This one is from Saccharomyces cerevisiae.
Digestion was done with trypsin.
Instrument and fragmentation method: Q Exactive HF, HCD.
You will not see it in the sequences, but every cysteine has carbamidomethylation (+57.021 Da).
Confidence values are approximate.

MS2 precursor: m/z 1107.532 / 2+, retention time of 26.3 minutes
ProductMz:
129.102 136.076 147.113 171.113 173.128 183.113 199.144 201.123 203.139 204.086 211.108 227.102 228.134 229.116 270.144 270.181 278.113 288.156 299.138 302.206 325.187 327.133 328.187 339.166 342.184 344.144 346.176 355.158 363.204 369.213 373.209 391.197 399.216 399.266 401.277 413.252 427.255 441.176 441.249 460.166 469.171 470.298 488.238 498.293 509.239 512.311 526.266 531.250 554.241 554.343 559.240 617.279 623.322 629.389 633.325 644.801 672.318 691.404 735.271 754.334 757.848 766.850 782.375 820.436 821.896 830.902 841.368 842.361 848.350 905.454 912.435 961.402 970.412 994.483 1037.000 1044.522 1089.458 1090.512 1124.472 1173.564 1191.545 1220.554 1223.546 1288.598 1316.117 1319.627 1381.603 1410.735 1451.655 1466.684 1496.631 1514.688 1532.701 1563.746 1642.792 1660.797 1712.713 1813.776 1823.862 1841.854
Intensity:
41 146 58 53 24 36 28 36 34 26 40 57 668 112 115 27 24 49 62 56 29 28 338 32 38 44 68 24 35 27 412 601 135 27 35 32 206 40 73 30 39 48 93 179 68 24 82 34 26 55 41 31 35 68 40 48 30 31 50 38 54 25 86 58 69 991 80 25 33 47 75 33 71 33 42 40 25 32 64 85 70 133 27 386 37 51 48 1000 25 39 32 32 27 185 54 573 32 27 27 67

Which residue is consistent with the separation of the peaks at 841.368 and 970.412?
The gap amounts to 129.044; the matching residue is glutamate (E) at residue mass 129.043.

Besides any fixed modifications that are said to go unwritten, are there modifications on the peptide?
No, none to report.

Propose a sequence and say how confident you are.
#1 LNYYPPFVLHESHEDPEK, probability 99%

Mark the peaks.
129.102 -> y1-H2O; 136.076 -> imm Y; 147.113 -> y1; 211.108 -> b2-NH3; 227.102 -> int. PE; 228.134 -> b2; 278.113 -> int. NY; 299.138 -> int. YY-CO; 327.133 -> int. YY; 342.184 -> int. PPF; 363.204 -> a3; 373.209 -> y3; 391.197 -> b3; 441.176 -> int. NYY; 441.249 -> int. PPFV; 469.171 -> int. SHED; 488.238 -> y4; 554.241 -> y9 2+; 617.279 -> y5; 754.334 -> y6; 782.375 -> y13 2+; 821.896 -> y14-H2O 2+; 830.902 -> y14 2+; 841.368 -> y7; 912.435 -> y15 2+; 970.412 -> y8; 1089.458 -> y9-H2O; 1220.554 -> y10; 1319.627 -> y11; 1466.684 -> y12; 1563.746 -> y13; 1642.792 -> y14-H2O; 1660.797 -> y14; 1823.862 -> y15; 1841.854 -> b15

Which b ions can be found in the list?
b2, b3 and b15.

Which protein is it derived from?
Respiratory growth induced protein 1 (RGI1, P40043), residues 51 to 68.